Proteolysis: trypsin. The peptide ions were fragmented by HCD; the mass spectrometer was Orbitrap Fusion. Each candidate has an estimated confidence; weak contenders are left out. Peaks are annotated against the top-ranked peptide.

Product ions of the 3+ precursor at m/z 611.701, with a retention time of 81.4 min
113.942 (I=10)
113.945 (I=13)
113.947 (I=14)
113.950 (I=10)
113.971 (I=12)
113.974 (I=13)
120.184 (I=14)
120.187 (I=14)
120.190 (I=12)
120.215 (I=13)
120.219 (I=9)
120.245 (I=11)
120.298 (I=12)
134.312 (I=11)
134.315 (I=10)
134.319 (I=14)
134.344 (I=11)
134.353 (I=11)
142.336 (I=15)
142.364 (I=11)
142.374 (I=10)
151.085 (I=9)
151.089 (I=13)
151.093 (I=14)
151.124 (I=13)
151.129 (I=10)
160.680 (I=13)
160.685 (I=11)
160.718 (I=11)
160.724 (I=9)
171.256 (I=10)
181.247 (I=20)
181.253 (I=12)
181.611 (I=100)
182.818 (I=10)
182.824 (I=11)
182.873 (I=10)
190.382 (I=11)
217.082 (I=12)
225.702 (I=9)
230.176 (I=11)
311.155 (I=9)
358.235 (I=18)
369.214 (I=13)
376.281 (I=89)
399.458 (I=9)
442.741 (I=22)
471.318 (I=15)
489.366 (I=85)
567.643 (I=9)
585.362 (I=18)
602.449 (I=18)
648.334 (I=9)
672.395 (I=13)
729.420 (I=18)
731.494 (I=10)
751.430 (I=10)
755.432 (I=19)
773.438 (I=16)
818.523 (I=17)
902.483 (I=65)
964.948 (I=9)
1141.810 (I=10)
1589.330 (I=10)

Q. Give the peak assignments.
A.
mz,ion
376.281,y(1)
489.366,y(2)
602.449,y(3)
731.494,y(4)
818.523,y(5)
358.235,b(1)
471.318,b(2)
585.362,b(3)
672.395,b(4)
773.438,b(5)
902.483,b(6)
755.432,b(5)-H2O

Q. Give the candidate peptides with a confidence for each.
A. [+229.1629]-QLNSTEISELIK[+229.1629] (99%)

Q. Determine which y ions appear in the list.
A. y1, y2, y3, y4 and y5.